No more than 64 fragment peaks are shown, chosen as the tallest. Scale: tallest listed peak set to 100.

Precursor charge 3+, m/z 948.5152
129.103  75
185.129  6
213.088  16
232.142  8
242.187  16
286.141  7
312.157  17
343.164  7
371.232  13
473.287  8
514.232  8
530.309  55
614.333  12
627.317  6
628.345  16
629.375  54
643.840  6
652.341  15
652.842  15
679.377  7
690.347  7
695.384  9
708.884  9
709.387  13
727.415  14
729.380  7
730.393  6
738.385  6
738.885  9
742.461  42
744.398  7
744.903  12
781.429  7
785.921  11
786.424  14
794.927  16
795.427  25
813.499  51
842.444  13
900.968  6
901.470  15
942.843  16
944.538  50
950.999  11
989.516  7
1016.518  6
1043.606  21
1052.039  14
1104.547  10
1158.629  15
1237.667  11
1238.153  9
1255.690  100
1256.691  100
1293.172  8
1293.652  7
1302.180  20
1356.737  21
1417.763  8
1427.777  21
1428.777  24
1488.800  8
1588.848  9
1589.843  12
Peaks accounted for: 232.142: y(2) +GR, 473.287: y(4) +QI, 530.309: y(5) +G, 629.375: y(6) +V, 742.461: y(7) +L, 813.499: y(8) +A, 944.538: y(9) +M, 1043.606: y(10) +V, 1158.629: y(11) +D, 1255.690: y(12) +P, 628.345: y(12)++, 1356.737: y(13) +T, 1427.777: y(14) +A, 242.187: b(2) +IK, 371.232: b(3) +E, 614.333: b(5) +GW, 727.415: b(6) +L, 842.444: b(7) +D, 989.516: b(8) +F, 1104.547: b(9) +D, 652.341: b(11)++ +KA, 708.884: b(12)++ +I, 744.398: b(13)++ +A, 1588.848: b(14) +T, 794.927: b(14)++, 900.968: b(16)++ +PD, 1293.172: y(24)-NH3++, 785.921: b(14)-H2O++, 942.843: p-NH3+++, 185.129: internal AI, 213.088: internal PD, 312.157: internal PDV, 627.317: internal PDVMAL, 652.842: b(11)++ M+1, 709.387: b(12)++ M+1, 744.903: b(13)++ M+1, 786.424: b(14)-H2O++ M+1, 795.427: b(14)++ M+1, 1256.691: y(12) M+1, 1428.777: y(14) M+1, 1589.843: b(14) M+1
First choice: IKEGWLDFDKAIATPDVMALVGQIGR - 99%
Modified residues: none
Molecular formula: C129H207N33O37S
Matched intensity: 77%
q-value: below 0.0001
From protein: Large ribosomal subunit protein uL1 (rplA, Q727D0)
Observed mass: 2842.524 Da
Residues the ladder does not order: I1-K2, G4-W5, K10-A11, Q23-I24, G25-R26

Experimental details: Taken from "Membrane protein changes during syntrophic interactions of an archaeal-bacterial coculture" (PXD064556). Species listed for the study: Nitratidesulfovibrio vulgaris str. Hildenborough and Methanococcus maripaludis S2. Proteins were proteolysed with trypsin. Tandem mass spectra were obtained on Orbitrap Exploris 480 by means of HCD fragmentation.